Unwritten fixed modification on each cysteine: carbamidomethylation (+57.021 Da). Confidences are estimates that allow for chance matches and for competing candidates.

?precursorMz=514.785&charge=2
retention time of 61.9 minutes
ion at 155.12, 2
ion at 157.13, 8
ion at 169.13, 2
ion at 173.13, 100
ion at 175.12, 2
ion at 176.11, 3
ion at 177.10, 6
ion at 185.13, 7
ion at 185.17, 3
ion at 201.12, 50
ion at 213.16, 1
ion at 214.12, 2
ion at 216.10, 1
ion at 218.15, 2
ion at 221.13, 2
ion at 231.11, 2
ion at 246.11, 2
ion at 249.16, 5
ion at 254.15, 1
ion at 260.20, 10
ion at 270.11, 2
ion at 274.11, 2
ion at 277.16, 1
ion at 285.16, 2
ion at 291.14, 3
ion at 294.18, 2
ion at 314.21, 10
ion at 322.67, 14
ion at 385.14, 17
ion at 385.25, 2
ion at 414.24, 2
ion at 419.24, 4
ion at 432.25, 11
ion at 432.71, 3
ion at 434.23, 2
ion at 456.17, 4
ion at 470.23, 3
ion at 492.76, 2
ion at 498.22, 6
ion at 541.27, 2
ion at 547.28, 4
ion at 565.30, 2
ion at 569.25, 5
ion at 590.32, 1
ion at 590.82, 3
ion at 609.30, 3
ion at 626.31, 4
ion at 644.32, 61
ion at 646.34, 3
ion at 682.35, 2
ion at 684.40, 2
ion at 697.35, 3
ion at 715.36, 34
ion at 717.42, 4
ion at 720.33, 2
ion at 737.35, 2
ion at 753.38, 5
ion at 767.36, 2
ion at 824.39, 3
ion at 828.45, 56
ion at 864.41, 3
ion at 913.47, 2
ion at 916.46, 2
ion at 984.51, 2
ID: TVIAPDGDLK [secure]
Mods: none
Elemental formula: C45H77N11O16
Explained intensity: 77%
Organism: Aquifex aeolicus
Neutral mass: 1027.555 Da
Specificity: one end was not made by the enzyme
Fragment assignments: 157.13 IA-CO internal, 173.13 a2, 185.13 IA internal, 185.17 VI-CO internal, 201.12 b2, 213.16 VI internal, 260.20 y2, 270.11 PDG internal, 314.21 b3, 322.67 y6^2+, 385.14 PDGD internal, 385.25 b4, 414.24 y4-H2O, 432.25 y4, 498.22 PDGDL internal, 626.31 y6-H2O, 644.32 y6, 697.35 y7-H2O, 715.36 y7, 828.45 y8

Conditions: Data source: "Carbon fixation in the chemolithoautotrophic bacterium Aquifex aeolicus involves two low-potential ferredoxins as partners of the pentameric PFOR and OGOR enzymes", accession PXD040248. The sample material stems from Aquifex aeolicus. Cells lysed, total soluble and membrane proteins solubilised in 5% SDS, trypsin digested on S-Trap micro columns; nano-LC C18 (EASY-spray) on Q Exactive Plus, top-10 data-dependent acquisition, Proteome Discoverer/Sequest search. Recorded for this sample: strain: VF5; material: cells; medium: SME mineral medium with thiosulfate under H2/CO2; time: late exponential phase; extract: total protein extract (5% SDS), S-Trap digestion. Protease: trypsin. Which fragmentation method? HCD.